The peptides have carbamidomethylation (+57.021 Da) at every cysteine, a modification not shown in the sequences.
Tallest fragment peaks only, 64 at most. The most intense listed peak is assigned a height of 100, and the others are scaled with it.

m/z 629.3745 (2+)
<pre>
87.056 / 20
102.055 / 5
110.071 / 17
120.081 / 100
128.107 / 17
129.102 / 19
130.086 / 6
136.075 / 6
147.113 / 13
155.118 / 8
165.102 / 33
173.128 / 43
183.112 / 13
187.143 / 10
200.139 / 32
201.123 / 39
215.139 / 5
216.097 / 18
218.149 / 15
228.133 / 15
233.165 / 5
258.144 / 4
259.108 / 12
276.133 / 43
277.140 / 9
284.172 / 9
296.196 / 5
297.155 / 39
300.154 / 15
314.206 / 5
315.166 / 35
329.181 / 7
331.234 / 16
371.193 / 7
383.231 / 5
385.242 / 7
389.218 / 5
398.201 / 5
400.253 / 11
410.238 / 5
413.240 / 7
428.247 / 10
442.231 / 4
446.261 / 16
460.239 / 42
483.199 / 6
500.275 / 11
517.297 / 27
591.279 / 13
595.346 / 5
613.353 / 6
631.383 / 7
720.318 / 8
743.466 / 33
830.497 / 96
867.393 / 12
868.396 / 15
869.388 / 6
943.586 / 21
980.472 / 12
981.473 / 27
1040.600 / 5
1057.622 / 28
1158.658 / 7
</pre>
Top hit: VTNLSLIADIAK
Estimated confidence: almost certain, 99%
Mods: none
Elemental formula: C56H100N14O18
Monoisotopic mass: 1256.7340 Da
Protein: Cystathionine beta-lyase (BATR1942_11340, A0ABN3ZB38)
Protein positions: 150-161
Order taken from the database: V1-T2
Fragment matches:
<pre>
87.056 / 20 = imm(N)
102.055 / 5 = unassigned
110.071 / 17 = unassigned
120.081 / 100 = unassigned
128.107 / 17 = unassigned
129.102 / 19 = y1-18
130.086 / 6 = y1-17
136.075 / 6 = unassigned
147.113 / 13 = y1
155.118 / 8 = unassigned
165.102 / 33 = unassigned
173.128 / 43 = a2
183.112 / 13 = b2-18
187.143 / 10 = unassigned
200.139 / 32 = y2-18
201.123 / 39 = b2
215.139 / 5 = unassigned
216.097 / 18 = internal TN
218.149 / 15 = y2
228.133 / 15 = internal NL
233.165 / 5 = unassigned
258.144 / 4 = unassigned
259.108 / 12 = unassigned
276.133 / 43 = unassigned
277.140 / 9 = unassigned
284.172 / 9 = unassigned
296.196 / 5 = unassigned
297.155 / 39 = b3-18
300.154 / 15 = internal IAD
314.206 / 5 = y3-17
315.166 / 35 = b3
329.181 / 7 = internal TNL
331.234 / 16 = y3
371.193 / 7 = internal ADIA
383.231 / 5 = unassigned
385.242 / 7 = internal SLIA
389.218 / 5 = unassigned
398.201 / 5 = unassigned
400.253 / 11 = a4
410.238 / 5 = b4-18
413.240 / 7 = internal LIAD
428.247 / 10 = b4
442.231 / 4 = unassigned
446.261 / 16 = y4
460.239 / 42 = unassigned
483.199 / 6 = unassigned
500.275 / 11 = y5-17
517.297 / 27 = y5
591.279 / 13 = unassigned
595.346 / 5 = unassigned
613.353 / 6 = y6-17
631.383 / 7 = unassigned
720.318 / 8 = unassigned
743.466 / 33 = y7
830.497 / 96 = y8
867.393 / 12 = unassigned
868.396 / 15 = unassigned
869.388 / 6 = unassigned
943.586 / 21 = y9
980.472 / 12 = unassigned
981.473 / 27 = unassigned
1040.600 / 5 = b10
1057.622 / 28 = y10
1158.658 / 7 = unassigned
</pre>
Another precursor seems to contribute: FQLFEMPSEK (2+), giving 276.13 -> b2 | 389.22 -> b3 | 460.24 -> y4 | 591.28 -> y5 | 720.32 -> y6 | 867.39 -> y7 | 980.47 -> y8

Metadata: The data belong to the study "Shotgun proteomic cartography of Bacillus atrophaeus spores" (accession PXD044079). Species of origin: Bacillus atrophaeus ATCC 9372. Sample conditions: strain: ATCC 9372; material: spores; extract: SDS-PAGE single band, trypsin digest. Cleaved with trypsin. Run on Q Exactive HF.